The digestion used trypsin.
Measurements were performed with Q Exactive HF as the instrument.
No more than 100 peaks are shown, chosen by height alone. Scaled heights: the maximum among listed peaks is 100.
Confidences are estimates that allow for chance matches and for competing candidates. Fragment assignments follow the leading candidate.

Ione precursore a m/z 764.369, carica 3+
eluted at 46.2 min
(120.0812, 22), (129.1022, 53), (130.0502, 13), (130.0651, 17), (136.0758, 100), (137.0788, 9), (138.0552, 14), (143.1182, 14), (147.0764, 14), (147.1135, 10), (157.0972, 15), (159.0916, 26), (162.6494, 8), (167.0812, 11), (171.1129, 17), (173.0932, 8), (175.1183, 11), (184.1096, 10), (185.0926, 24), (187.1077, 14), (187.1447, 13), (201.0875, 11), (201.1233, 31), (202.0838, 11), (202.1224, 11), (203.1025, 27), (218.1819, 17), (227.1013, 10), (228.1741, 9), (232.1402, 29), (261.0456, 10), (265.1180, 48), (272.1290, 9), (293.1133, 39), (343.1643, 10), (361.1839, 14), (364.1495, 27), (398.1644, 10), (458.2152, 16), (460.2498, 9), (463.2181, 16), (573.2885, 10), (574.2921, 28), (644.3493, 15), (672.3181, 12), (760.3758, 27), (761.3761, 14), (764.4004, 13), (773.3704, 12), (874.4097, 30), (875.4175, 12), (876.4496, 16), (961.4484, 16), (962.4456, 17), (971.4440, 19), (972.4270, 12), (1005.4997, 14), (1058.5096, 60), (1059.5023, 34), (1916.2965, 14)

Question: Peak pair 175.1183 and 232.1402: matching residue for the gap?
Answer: Gap of 57.0219 observed, consistent with residue mass 57.0215 for glycine (G).

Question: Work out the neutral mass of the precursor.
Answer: 2290.085 Da, the result of (m/z minus 1.00728) times 3.

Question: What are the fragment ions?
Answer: 175.1183 y1 +R, 232.1402 y2 +G, 361.1839 y3 +E, 460.2498 y4 +V, 574.2921 y5 +N, 760.3758 y6 +W, 874.4097 y7 +N, 961.4484 y8 +S, 1058.5096 y9 +P, 293.1133 b2 +YE, 364.1495 b3 +A, 463.2181 b4 +V, 876.4496 b8, 1005.4997 b9 +E, 265.1180 a2, 143.1182 AV-CO internal, 157.0972 PS-CO internal, 167.0812 PS-H2O internal, 171.1129 AV internal, 173.0932 EA-CO internal, 185.0926 PS internal, 201.0875 EA internal, 202.0838 SN internal, 227.1013 EP internal, 136.0758 imm(Y), 159.0916 imm(W), 137.0788 imm(Y) 13C, 761.3761 y6 13C, 875.4175 y7 13C, 962.4456 y8 13C

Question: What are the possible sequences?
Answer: YEAVVKDAEVEPSNWNVEGR (99%)

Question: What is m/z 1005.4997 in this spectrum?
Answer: mz=1005.4997; ion=b9; description=the first 9 residues (YEAVVKDAE), charge 1+

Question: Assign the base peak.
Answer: At m/z 136.0758: imm(Y), corresponding to the immonium ion of tyrosine.

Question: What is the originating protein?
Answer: Glycosidase Rv0584 (Aud_003995, A0A8E0UZF8, Aspergillus udagawae), residues 447 to 466; number of other genes with the same peptide: 6.